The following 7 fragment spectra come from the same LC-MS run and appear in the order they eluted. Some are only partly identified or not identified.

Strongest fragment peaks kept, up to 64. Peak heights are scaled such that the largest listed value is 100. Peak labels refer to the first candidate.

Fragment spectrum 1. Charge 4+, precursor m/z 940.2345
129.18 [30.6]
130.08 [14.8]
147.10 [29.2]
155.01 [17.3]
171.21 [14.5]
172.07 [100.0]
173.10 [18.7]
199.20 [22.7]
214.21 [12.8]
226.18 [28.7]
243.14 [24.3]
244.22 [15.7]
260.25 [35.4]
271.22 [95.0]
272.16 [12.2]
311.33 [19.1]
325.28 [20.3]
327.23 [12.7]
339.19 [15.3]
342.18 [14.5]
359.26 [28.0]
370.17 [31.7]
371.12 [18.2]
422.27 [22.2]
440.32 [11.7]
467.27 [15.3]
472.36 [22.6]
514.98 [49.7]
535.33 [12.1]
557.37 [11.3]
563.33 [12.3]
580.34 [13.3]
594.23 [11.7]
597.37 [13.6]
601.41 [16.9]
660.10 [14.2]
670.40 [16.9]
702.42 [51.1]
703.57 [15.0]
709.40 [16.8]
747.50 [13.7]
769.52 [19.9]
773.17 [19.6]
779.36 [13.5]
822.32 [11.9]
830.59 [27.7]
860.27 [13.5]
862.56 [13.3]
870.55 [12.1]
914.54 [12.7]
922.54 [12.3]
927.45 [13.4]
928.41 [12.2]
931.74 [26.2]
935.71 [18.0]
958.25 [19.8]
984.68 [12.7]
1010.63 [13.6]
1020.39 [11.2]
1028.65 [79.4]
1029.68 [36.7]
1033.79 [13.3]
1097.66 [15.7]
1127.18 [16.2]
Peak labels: no assignments
Candidate: unidentified
Neutral mass: 3756.909 Da

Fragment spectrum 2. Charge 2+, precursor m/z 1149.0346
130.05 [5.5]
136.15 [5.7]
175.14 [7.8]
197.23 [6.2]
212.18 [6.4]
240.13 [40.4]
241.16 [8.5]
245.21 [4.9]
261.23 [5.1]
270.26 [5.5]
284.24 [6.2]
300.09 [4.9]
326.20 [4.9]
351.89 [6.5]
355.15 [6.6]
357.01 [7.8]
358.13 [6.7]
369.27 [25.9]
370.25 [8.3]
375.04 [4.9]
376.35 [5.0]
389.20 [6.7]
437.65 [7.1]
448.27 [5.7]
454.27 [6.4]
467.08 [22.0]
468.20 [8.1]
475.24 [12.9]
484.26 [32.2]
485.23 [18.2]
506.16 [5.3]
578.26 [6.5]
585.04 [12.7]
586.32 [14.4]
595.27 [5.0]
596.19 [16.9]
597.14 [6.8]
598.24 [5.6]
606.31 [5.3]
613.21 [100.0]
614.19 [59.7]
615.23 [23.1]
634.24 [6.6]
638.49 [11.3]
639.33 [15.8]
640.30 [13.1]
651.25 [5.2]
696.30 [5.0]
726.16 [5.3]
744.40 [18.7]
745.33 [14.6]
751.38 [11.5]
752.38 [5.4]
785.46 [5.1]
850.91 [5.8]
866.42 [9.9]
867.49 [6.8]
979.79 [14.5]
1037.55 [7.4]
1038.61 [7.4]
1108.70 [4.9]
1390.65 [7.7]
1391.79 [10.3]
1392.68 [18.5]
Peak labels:
| m/z | ion |
|---|---|
| 130.05 | y1-17 |
| 136.15 | Imm-Y |
| 212.18 | a2 |
| 240.13 | b2 |
| 369.27 | b3 |
| 370.25 | b3 M+1 |
| 467.08 | b4-17 |
| 468.20 | b4-17 M+1 |
| 475.24 | y4 |
| 484.26 | b4 |
| 595.27 | b5-18 |
| 596.19 | b5-17 |
| 597.14 | b5-17 M+1 |
| 613.21 | b5 |
| 638.49 | y5 |
| 726.16 | b6-18 |
| 744.40 | b6 |
| 751.38 | y6 |
| 752.38 | y6 M+1 |
| 866.42 | y7 |
| 867.49 | y7 M+1 |
| 979.79 | y8 |
| 1390.65 | y13 |
Candidate: [+26.0157]-VNEDEMYPGEAGIDIYNLTK
Confidence: 90%
Not ruled out: none in contention
Neutral mass: 2296.055 Da

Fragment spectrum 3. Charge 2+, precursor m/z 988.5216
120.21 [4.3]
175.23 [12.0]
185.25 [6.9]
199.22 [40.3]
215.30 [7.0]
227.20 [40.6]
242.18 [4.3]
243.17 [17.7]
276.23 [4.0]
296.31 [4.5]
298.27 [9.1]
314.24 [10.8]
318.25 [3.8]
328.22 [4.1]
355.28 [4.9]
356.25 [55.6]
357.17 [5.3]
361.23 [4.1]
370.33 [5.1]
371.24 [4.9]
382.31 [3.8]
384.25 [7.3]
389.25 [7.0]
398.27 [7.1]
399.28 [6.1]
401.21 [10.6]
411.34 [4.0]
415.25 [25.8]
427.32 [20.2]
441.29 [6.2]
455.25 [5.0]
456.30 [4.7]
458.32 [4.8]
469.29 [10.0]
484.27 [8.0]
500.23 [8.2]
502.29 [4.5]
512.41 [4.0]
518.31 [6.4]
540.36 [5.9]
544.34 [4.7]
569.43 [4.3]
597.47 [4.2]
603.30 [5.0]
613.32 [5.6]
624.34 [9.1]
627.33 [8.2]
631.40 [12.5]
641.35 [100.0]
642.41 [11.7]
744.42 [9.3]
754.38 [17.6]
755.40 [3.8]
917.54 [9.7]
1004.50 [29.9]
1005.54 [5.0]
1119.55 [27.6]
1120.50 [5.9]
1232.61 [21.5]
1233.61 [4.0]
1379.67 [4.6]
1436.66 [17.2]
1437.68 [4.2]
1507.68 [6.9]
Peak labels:
| m/z | ion |
|---|---|
| 120.21 | Imm-F |
| 175.23 | y1 |
| 199.22 | a2 |
| 227.20 | b2 |
| 318.25 | y2 |
| 328.22 | a3 |
| 356.25 | b3 |
| 357.17 | b3 M+1 |
| 398.27 | y3-17 |
| 415.25 | y3 |
| 441.29 | a4 |
| 469.29 | b4 |
| 512.41 | a5 |
| 540.36 | b5 |
| 544.34 | y4 |
| 569.43 | a6 |
| 597.47 | b6 |
| 624.34 | y5-17 |
| 641.35 | y5 |
| 642.41 | y5 M+1 |
| 744.42 | b7 |
| 754.38 | y6 |
| 755.40 | y6 M+1 |
| 917.54 | y7 |
| 1004.50 | y8 |
| 1005.54 | y8 M+1 |
| 1119.55 | y9 |
| 1120.50 | y9 M+1 |
| 1232.61 | y10 |
| 1233.61 | y10 M+1 |
| 1379.67 | y11 |
| 1436.66 | y12 |
| 1437.68 | y12 M+1 |
| 1507.68 | y13 |
Candidate: ILELAGFLDSYIPEPE[+14.0157]R
Confidence: 45%
Not ruled out: IIELAGFLDSYIPEPE[+14.0157]R - 45%; something else - 10%
Neutral mass: 1975.029 Da

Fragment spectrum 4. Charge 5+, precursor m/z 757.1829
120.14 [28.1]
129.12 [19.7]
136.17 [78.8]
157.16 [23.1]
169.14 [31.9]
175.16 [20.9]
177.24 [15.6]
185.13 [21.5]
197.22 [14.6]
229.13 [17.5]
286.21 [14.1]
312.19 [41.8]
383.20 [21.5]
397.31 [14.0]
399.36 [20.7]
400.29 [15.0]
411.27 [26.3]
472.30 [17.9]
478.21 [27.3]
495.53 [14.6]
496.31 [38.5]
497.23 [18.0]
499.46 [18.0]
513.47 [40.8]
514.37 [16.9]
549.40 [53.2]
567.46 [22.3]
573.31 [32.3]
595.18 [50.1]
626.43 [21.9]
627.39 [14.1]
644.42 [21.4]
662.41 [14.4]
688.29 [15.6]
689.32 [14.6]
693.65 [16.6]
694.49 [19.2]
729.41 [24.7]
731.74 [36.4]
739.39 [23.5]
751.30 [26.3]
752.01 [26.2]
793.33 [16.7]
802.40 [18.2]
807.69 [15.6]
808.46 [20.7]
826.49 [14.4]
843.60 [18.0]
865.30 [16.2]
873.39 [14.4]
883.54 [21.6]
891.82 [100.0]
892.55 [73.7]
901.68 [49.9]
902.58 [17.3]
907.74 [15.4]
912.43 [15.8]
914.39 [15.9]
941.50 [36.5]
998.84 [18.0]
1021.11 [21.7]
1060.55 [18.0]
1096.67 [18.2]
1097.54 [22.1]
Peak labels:
| m/z | ion |
|---|---|
| 136.17 | Imm-Y |
| 157.16 | b2 |
| 175.16 | y1 |
| 286.21 | y2-18 |
| 472.30 | y4 |
| 573.31 | y5 |
| 688.29 | y6 |
| 731.74 | y21^3+ or b7 |
| 802.40 | b8 |
| 843.60 | y16^2+ |
| 873.39 | y8 |
| 883.54 | b9-18 |
| 901.68 | b9 |
| 902.58 | b9 M+1 |
| 941.50 | y18^2+ |
| 1097.54 | y21^2+ |
Candidate: GVQAM[+15.9949]LDAVIDYLPSPVDVPAIN[+0.9840]GILDDGKDTPAER
Confidence: 85%
Not ruled out: something else - 15%
Neutral mass: 3780.878 Da

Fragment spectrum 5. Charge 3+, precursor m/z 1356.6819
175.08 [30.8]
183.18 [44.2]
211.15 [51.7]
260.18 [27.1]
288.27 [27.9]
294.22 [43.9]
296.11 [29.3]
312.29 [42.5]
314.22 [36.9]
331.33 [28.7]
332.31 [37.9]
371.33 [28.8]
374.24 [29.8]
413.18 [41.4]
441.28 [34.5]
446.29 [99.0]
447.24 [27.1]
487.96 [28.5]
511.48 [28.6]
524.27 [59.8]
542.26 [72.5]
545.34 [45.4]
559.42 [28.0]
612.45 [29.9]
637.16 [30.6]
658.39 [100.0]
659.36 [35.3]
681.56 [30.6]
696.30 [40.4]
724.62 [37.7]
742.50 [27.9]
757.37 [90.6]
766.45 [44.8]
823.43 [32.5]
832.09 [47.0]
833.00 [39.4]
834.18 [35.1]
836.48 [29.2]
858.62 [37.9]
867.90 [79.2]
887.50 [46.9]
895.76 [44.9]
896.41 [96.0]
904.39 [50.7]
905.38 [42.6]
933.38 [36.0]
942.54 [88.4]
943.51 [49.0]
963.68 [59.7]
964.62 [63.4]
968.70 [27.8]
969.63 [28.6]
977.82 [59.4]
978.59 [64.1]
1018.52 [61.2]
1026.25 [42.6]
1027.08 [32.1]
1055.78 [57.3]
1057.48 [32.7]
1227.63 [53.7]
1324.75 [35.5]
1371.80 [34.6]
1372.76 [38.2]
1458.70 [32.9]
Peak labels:
| m/z | ion |
|---|---|
| 260.18 | y2 |
| 331.33 | y3 |
| 446.29 | y4 |
| 447.24 | y4 M+1 |
| 542.26 | b5-18 |
| 545.34 | y5 |
| 658.39 | y6 |
| 659.36 | y6 M+1 |
| 681.56 | b12^2+ |
| 757.37 | y7 |
| 867.90 | b16^2+ |
| 896.41 | b17^2+ |
| 942.54 | y9 |
| 943.51 | y9 M+1 |
| 1018.52 | b9 |
| 1055.78 | y10 |
| 1057.48 | y21^2+ |
| 1227.63 | y12 |
| 1371.80 | y14 |
| 1458.70 | y15 |
Candidate: ISEETHHALTELSTNAGYPITETLSGSGDLGQVLVDAIK at M+1
Confidence: 60%
Not ruled out: ISEETHHALTELSTN[+0.9840]AGYPITETLSGSGDLGQVLVDAIK - 15%; something else - 25%
Neutral mass: 4067.024 Da (M+1 peak)

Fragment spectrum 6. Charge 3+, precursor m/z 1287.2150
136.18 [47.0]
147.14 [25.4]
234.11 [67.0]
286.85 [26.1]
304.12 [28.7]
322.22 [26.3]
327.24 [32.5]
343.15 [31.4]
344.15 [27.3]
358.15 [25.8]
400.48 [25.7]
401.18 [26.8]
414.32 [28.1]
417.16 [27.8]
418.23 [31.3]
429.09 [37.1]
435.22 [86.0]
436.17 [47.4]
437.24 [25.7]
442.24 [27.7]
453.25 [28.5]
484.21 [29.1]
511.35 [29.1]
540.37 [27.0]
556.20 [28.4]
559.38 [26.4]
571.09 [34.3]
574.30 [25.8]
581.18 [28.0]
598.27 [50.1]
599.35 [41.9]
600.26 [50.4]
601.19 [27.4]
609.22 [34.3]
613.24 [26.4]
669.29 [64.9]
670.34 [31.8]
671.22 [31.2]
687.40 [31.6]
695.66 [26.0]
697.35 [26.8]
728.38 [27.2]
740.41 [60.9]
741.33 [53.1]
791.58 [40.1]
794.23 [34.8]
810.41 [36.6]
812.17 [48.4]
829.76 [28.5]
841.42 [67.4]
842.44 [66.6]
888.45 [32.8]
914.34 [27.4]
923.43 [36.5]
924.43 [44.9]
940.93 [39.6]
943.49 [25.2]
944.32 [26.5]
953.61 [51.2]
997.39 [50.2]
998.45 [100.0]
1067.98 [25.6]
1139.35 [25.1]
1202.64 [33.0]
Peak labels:
| m/z | ion |
|---|---|
| 136.18 | Imm-Y |
| 147.14 | y1 |
| 234.11 | y2 |
| 358.15 | b3 |
| 417.16 | y4-18 |
| 435.22 | y4 |
| 581.18 | y5-17 |
| 598.27 | y5 |
| 669.29 | y6 |
| 670.34 | y6 M+1 |
| 697.35 | b6 |
| 740.41 | y7 |
| 791.58 | b15^2+ |
| 810.41 | b7 |
| 841.42 | y8 |
| 924.43 | b8 |
| 997.39 | y10 |
Candidate: NQDN[+0.9840]HSINSQNGDGVGYTMAYEFDGFGVTAAYSNSK
Confidence: 25%
Not ruled out: N[+0.9840]QDNHSINSQNGDGVGYTMAYEFDGFGVTAAYSNSK - 15%; NQDNHSINSQNGDGVGYTMAYEFDGFGVTAAYSN[+0.9840]SK - 15%; NQDNHSINSQN[+0.9840]GDGVGYTMAYEFDGFGVTAAYSNSK - 10%; something else - 35%
Neutral mass: 3858.623 Da

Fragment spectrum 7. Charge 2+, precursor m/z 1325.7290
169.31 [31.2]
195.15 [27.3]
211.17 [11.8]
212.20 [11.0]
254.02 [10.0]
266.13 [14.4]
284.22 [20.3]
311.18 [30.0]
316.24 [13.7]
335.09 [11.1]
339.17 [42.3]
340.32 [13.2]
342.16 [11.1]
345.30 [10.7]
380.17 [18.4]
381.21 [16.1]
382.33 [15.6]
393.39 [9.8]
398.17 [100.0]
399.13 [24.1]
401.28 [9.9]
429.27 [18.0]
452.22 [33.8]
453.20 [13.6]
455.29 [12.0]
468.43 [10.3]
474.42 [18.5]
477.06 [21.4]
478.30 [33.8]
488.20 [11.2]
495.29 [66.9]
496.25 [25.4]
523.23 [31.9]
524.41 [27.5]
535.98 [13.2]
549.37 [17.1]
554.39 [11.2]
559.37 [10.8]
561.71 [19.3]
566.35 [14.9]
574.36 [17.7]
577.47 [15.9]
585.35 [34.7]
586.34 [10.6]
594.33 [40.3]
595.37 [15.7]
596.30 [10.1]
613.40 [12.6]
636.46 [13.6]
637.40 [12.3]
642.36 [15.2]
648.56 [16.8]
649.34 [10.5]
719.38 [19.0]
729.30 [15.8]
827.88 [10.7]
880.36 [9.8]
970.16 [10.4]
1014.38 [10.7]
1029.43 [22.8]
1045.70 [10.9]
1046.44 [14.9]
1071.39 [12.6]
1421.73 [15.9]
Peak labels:
| m/z | ion |
|---|---|
| 342.16 | y3-17 |
| 474.42 | y4 |
| 478.30 | b5-18 |
| 577.47 | b6-18 |
| 729.30 | y7 |
| 1029.43 | b10-17 |
| 1046.44 | b10 |
Candidate: [+43.0058]-LGANPVPLQLAIGAEEGFTGVVDLVK
Confidence: 35%
Not ruled out: something else - 65%
Neutral mass: 2649.443 Da

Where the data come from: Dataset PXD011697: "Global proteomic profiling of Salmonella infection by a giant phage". Conditions of this sample: organism: Salmonella enterica serovar Typhimurium; material: cells; medium: M9CA medium with glucose. The peptides come from proteins digested with trypsin. Acquisition was done on Orbitrap Fusion Lumos. Low-resolution MS/MS; allow 0.5 m/z on fragment masses.